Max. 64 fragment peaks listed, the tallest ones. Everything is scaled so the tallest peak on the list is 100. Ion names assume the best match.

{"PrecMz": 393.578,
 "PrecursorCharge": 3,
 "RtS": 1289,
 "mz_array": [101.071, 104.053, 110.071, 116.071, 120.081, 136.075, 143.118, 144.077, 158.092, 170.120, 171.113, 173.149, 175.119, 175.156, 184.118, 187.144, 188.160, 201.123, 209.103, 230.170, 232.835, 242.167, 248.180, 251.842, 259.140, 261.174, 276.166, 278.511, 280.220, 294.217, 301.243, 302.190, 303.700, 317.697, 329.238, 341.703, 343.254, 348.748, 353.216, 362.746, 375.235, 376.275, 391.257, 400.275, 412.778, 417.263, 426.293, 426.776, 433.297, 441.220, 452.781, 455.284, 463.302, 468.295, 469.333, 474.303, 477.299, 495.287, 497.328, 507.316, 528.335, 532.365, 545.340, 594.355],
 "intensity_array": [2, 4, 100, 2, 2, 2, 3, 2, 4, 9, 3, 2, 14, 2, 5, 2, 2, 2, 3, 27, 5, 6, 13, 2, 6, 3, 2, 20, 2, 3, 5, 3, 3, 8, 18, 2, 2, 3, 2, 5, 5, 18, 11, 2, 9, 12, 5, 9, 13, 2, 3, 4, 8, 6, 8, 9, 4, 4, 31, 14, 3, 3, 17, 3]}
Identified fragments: 110.071 immonium H, 497.328 b3, 230.170 intact tag, 329.238 b1, 545.340 y5, 175.119 y1, 474.303 y4, 317.697 b4++, 469.333 a3, 259.140 y2-NH3, 301.243 a1, 375.235 y3, 426.293 b2, 158.092 y1-NH3, 171.113 int. AV, 143.118 int. AV-CO, 209.103 int. AH, 353.216 b5++, 341.703 y6++, 276.166 y2, 201.123 int. VT
Putative IDs:
1. [+229.1629]-VPAHAVVTR (secure)
Modified residues: a TMT 6/10/11-plex tag on the N-terminus
Molecular formula: C50[13C]4H92N15[15N]O13
Monoisotopic mass: 1177.7134 Da
Share of listed intensity explained: 54%
Backbone bonds with an ion: 8 of 8
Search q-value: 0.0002

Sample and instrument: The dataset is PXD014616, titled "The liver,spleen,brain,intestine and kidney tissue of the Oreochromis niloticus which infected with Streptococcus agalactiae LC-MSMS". Sample organism: Oreochromis niloticus niloticus. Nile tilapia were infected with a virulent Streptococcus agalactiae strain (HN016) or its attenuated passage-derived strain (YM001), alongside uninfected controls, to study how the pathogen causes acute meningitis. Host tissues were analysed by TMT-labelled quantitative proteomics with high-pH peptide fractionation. Recorded for this sample: fraction: 10. Protein digestion was performed with trypsin. Tandem mass spectra were obtained on Q Exactive by means of HCD fragmentation.